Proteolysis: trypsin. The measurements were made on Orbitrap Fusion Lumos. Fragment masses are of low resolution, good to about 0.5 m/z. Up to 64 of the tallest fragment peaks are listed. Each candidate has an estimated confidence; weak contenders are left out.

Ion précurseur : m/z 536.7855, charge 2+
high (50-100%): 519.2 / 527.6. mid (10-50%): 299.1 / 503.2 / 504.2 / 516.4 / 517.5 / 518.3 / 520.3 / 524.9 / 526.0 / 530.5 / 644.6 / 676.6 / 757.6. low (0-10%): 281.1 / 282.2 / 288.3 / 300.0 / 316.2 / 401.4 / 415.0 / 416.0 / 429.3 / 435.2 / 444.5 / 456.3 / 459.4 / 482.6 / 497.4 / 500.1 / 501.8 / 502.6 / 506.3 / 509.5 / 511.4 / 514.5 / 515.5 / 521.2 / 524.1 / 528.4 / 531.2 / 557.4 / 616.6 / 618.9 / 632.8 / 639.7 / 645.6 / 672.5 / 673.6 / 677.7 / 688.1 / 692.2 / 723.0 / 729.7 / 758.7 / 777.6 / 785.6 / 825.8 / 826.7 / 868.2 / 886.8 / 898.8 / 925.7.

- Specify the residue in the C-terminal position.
  R, arginine.

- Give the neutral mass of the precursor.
  1071.556 Da, obtained as 2 × (m/z − 1.00728).

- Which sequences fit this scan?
  ADELQDIIR (prob. 0.99)

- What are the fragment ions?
  316.2: b3
429.3: b4
516.4: y4
527.6: p-H2O²⁺
557.4: b5
644.6: y5
645.6: y5 isotope
672.5: b6
757.6: y6
758.7: y6 isotope
785.6: b7
886.8: y7
898.8: b8

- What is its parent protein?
  HECT-type E3 ubiquitin transferase (UPL1-1, D8T159), residues 3009 to 3017; the same sequence is also encoded elsewhere (other genes: 1).